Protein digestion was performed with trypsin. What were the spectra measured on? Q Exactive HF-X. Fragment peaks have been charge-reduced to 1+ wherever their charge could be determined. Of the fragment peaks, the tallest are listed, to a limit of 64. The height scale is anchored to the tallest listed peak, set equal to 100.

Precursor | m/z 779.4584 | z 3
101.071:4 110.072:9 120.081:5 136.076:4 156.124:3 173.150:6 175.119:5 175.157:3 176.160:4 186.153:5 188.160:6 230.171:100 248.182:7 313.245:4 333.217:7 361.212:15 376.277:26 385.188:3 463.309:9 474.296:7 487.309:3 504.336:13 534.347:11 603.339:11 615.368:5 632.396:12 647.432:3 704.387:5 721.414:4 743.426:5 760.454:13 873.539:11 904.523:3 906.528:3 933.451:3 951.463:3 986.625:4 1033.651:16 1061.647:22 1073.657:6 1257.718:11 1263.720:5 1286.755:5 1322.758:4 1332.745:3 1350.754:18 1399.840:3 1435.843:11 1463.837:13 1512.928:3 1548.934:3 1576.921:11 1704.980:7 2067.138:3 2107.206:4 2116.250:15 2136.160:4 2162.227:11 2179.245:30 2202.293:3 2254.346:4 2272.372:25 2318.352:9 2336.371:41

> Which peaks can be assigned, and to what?
y1 +K(+229.16) 376.28
y2 +Q 504.34
y3 +Q 632.40
y4 +Q 760.45
y5 +L 873.54
y6 +L 986.63
y7 +S 1073.66
b1 +(+229.16)-M 361.21
b2 +L 474.30
b3 +E 603.34
b4 +T 704.39
b5 +K(+229.16) 1061.65
b6 +W(+15.99) 1263.72
b7 +S 1350.75
b8 +L 1463.84
b9 +L 1576.92
b10 +Q 1704.98
y2-NH3 487.31
y3-NH3 615.37
y4-NH3 743.43
y8-H2O 1257.72
b7-H2O 1332.75
a1 333.22
a5 1033.65
a7 1322.76
a8 1435.84
a9 1548.93
p 2336.37
immonium Q 101.07
intact tag 230.17

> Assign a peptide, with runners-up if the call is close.
(+229.16)-MLETK(+229.16)W(+15.99)SLLQQQK(+229.16)
ID confidence: secure

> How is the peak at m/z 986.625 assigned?
Identity of m/z 986.625: y6 - the last 6 residues (LLQQQK), charge 1+.